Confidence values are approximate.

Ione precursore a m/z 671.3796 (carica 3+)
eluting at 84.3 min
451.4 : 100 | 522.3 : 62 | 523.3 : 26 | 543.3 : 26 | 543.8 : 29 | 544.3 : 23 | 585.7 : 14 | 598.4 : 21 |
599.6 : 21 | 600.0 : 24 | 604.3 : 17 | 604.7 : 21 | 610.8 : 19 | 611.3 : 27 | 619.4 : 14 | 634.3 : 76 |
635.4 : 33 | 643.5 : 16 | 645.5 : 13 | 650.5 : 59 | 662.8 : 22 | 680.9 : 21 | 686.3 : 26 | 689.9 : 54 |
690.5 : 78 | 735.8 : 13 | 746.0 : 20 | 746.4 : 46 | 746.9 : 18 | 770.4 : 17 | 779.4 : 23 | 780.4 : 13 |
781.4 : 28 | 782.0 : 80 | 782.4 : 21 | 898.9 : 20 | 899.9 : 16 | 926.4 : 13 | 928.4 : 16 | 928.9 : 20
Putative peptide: [TMTpro]-LTDPLGNAFHVIARPS [fairly confident, 90%]
Modified residues: a TMTpro tag on the N-terminus
Molecular formula: C85[13C]7H147N23[15N]2O25
Monoisotopic mass: 2011.1175 Da
Precursor mass error: -0.3 ppm
Matched intensity: 22%
Bonds covered: 4 of 15
Organism: Streptomyces formicae
Ion assignments:
* 543.3 = y5
* 779.4 = y7
* 926.4 = y8
* 689.9 = y13 2+
* 634.3 = b3
* 543.8 = b8 2+
* 635.4 = b3 isotope
* 780.4 = y7 isotope

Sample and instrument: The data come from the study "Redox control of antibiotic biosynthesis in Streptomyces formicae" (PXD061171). Sample source (organism): Streptomyces formicae. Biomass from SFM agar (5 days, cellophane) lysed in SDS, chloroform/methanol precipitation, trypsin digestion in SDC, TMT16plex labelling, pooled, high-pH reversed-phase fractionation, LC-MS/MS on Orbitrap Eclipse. Proteolysis was carried out with trypsin. Mass spectrometer: Orbitrap Eclipse. Fragmentation method: CID. Fragment tolerance: 0.5 m/z.